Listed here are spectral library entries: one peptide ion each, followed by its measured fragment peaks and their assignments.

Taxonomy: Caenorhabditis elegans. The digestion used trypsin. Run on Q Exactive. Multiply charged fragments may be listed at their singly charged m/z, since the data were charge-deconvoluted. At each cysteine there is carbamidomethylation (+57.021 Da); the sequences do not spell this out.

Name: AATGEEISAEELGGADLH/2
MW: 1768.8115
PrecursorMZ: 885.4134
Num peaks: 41
143.082 23 b2+
156.077 368 y1+
159.077 64 int TG
159.118 22
174.160 28
187.071 43 int GE
244.130 36 b3+
248.488 25
248.672 39
258.109 24
269.159 179 y2+
283.139 37 b4-H2O+
288.118 153 int TGE
301.153 26 b4+
359.156 45 int ATGE
384.188 76 y3+
399.152 70
412.183 70 b5-H2O+
417.162 98 int TGEE
430.190 47 b5+
441.605 25
455.218 41 y4+
512.241 137 y5+
514.205 26
541.227 111 b6-H2O+
559.234 121 b6+
569.270 358 y6+
654.303 70 b7-H2O+
672.303 31
673.062 46
682.349 150 y7+
741.340 26 b8-H2O+
811.392 83 y8+
940.438 181 y9+
944.428 29
993.553 34
1011.472 211 y10+
1098.505 999 y11+
1211.586 97 y12+
1340.630 122 y13+
1598.138 33
Reliability: near certain, 99%

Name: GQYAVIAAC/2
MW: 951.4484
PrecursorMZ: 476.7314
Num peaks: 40
147.112 303
152.056 72
157.132 27
158.863 22
159.091 56
162.021 105
169.060 120 b2-NH3+
169.132 23
175.119 28
179.048 999 y1+
185.128 82
185.164 22
186.087 208 b2+
187.086 129
196.525 26
201.124 34
225.103 28
226.082 27
230.113 56
235.107 121
250.085 481 y2+
270.124 406
280.108 25
284.194 25 int AVI
288.617 27
298.117 124
310.175 588
316.163 25
321.120 53 y3+
345.140 168
349.150 117 b3+
425.201 188
434.206 46 y4+
441.877 28
447.254 39
536.237 73
553.263 120
654.307 251
804.350 40
822.232 29
Reliability: near certain, 99%

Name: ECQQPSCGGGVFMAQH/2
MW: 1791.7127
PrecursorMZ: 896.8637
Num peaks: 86
142.061 45
146.093 115
152.057 543
156.077 203 y1+
159.092 114
175.119 230
186.087 33
196.304 35
216.098 38
221.709 33
225.870 33
229.130 54
239.113 68
240.097 93
244.075 81
244.712 34
246.156 281
257.124 242
260.140 37
272.070 360 b2-H2O+
290.080 180 b2+
309.118 320
324.131 236
354.138 57
393.153 39
400.128 273 b3-H2O+
417.156 46 int CQQ
418.137 59 b3+
435.162 47
436.187 92
464.190 193
480.214 74
482.196 48
486.214 106 y4+
494.687 37
503.258 83
507.225 47
528.185 45 b4-H2O+
560.278 546
566.260 102
591.390 36
598.765 62
616.264 58 y5-NH3+
624.268 46 y12++
633.282 123 y5+
635.894 45
654.343 61
659.348 566
663.281 324
670.326 39
685.294 43
734.324 46
822.412 394
825.007 57
833.047 41
846.386 46 y8+
872.394 58
889.919 64
892.436 181
903.411 52 y9+
908.371 50
912.919 51
964.400 51
983.942 81
984.457 44
993.483 310
1007.490 313
1009.488 44
1063.439 57 y10+
1092.457 75
1094.521 937
1112.487 123
1121.537 426
1213.537 192
1234.608 75
1247.533 999 y12+
1257.070 77
1280.609 173
1335.671 55
1358.566 97 y13-NH3+
1382.657 165
1383.688 53
1465.708 54
1483.678 53
1641.778 88
1963.890 543
Reliability: near certain, 99%